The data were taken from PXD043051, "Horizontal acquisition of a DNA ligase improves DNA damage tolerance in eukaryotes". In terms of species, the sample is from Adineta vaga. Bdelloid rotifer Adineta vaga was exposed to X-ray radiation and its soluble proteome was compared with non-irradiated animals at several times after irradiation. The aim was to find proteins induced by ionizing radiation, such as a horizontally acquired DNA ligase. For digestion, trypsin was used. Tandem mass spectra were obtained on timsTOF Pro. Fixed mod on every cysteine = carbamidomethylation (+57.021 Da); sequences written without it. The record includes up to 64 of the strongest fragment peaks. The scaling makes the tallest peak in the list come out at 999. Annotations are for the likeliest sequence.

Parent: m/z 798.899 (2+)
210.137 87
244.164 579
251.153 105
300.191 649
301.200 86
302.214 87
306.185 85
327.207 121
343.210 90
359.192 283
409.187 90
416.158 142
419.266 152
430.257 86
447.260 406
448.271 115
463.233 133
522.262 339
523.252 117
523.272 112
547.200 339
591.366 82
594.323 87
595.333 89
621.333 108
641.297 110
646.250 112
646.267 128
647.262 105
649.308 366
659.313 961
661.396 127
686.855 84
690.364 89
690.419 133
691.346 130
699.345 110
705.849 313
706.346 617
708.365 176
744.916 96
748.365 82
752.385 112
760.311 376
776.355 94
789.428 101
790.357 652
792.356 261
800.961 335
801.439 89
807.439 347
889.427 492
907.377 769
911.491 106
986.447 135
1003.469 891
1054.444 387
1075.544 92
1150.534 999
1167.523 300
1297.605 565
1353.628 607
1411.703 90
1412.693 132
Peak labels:
m/z 244.164: y2
m/z 300.191: b3
m/z 359.192: y3
m/z 409.187: FFN internal
m/z 416.158: HYD internal
m/z 419.266: a4
m/z 447.260: b4
m/z 522.262: y4
m/z 547.200: MHYD internal
m/z 594.323: b5
m/z 641.297: y5-H2O
m/z 649.308: y10²⁺
m/z 659.313: y5
m/z 690.364: b6-H2O
m/z 691.346: b6-NH3
m/z 705.849: y11²⁺
m/z 708.365: b6
m/z 789.428: b7-H2O
m/z 790.357: y6
m/z 807.439: b7
m/z 889.427: y7
m/z 986.447: y8-NH3
m/z 1003.469: y8
m/z 1075.544: b9
m/z 1150.534: y9
m/z 1297.605: y10
m/z 1353.628: b11
Top candidate: SVLFFNVMHYDPK
Certainty: 99%
Elemental formula: C76H109N17O19S
Calculated mass: 1595.7806 Da
Measured neutral mass: 1595.783 Da
Residues whose order the peaks leave open: S1-V2, P12-K13